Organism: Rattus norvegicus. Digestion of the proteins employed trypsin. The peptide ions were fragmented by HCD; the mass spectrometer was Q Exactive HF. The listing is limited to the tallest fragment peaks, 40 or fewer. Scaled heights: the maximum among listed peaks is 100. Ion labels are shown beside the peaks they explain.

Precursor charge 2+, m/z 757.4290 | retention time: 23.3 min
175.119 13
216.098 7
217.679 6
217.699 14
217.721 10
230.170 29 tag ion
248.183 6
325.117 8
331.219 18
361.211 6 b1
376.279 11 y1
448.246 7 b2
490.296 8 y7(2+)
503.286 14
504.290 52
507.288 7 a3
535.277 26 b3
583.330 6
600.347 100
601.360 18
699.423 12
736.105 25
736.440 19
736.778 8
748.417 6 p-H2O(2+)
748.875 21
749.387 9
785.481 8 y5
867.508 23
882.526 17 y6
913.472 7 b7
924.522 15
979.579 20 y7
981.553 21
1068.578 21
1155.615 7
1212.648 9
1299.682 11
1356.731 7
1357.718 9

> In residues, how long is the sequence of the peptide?
Length: 10 residues.

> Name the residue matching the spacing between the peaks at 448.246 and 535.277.
Spacing 87.031 -> serine (S), residue mass 87.032.

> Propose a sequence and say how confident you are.
(tmt)-MSSPPPSPQK(tmt) - very high, 99%

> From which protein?
Fibronectin type III domain containing 3a (Fndc3a, A0A8I6AXU9), residues 221 to 230.

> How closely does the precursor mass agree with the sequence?
m/z calculated: 757.4261. Resulting error: +3.9 ppm.

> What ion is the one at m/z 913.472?
That peak, m/z 913.472, is b7: the first 7 residues (MSSPPPS), charge 1+.